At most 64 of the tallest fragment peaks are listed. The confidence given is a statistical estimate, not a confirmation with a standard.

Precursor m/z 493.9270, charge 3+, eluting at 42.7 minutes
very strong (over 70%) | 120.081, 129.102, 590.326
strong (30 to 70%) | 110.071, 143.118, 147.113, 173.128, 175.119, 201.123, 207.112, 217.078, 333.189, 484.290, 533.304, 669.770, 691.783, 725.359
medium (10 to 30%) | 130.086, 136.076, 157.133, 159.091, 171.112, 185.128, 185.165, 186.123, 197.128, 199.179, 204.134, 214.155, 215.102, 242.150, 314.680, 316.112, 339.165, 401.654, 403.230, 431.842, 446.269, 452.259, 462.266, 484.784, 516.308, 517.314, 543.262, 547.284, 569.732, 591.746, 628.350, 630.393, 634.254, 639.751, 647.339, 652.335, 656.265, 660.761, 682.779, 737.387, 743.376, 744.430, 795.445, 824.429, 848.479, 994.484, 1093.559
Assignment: SNRQGLSFGSLASR
Confidence: confident
Elemental formula: C61H102N22O21
Calculated monoisotopic mass: 1478.7590 Da
Precursor mass error: +0.1 ppm
Intensity explained: 25%
Bonds covered: 8 of 13
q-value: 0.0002
Order not fixed by the main ion series: S1-G5, A12-S13
Fragment matches: 120.081 (imm. F), 175.119 (y1), 333.189 (y3), 446.269 (y4), 533.304 (y5), 543.262 (b5), 590.326 (y6), 725.359 (b7-H2O), 737.387 (y7), 743.376 (b7), 824.429 (y8)

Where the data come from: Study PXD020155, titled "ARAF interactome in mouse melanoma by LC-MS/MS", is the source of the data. The origin of the sample is Mus musculus. Recorded for this sample: strain: NRAS-mutated mouse melanoma cells; material: cultured melanoma cells; medium: HAM F-12 with 10% fetal bovine serum; extract: anti-ARAF immunoprecipitation, on-bead tryptic digest. The protease used was trypsin. Instrument: Q Exactive HF-X, HCD.